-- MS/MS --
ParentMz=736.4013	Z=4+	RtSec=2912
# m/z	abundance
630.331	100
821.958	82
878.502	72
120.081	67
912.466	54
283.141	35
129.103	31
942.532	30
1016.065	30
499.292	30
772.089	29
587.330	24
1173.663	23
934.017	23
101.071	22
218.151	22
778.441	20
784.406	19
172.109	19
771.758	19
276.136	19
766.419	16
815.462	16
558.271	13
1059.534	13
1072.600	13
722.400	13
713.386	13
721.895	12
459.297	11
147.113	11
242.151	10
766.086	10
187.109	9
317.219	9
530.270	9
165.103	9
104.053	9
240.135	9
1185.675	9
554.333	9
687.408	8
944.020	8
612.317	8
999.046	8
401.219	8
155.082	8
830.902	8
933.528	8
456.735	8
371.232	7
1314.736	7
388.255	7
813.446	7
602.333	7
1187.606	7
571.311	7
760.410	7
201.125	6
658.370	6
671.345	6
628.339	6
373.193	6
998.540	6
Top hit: KEIGAMPGQFQLSLQELEKQVEAAVAK (99%)
Modified residues: none
Formula: C130H216N34O41S
Monoisotopic mass: 2941.5583 Da
Matched intensity: 84%
Precursor neutral mass: 2941.576 Da
Residues whose order the peaks leave open: K1-I3, G4-A5, P7-G8, E18-K19, V21-E22
What each peak is:
147.113: y1
218.151: y2
317.219: y3
388.255: y4
459.297: y5
687.408: y7
815.462: y8
1072.600: y10
1185.675: y11
1314.736: y12
721.895: y13(2+)
778.441: y14(2+)
821.958: y15(2+)
878.502: y16(2+)
942.532: y17(2+)
1016.065: y18(2+)
771.758: y21(3+)
371.232: b3
499.292: b5
630.331: b6
784.406: b8
912.466: b9
456.735: b9(2+)
1059.534: b10
530.270: b10(2+)
1187.606: b11
129.103: y1-H2O
201.125: y2-NH3
571.311: y6-NH3
713.386: y13-NH3(2+)
813.446: y15-NH3(2+)
933.528: y17-H2O(2+)
934.017: y17-NH3(2+)
240.135: b2-H2O
612.317: b6-H2O
602.333: a6
155.082: internal PG
242.151: internal QL
276.136: internal QF
283.141: internal PGQ
373.193: internal IGAM
558.271: internal PGQFQ
101.071: immonium Q
104.053: immonium M
120.081: immonium F
722.400: y13(2+) M+1
772.089: y21(3+) M+1

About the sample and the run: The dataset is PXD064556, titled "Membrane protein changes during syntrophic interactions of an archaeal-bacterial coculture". Species in the dataset: Nitratidesulfovibrio vulgaris str. Hildenborough and Methanococcus maripaludis S2. Sample conditions: material: whole cells; medium: CCMA medium, anaerobic, 37 °C; time: stationary phase. Cleaved with trypsin. MS instrument: Orbitrap Exploris 480 | fragmentation: HCD.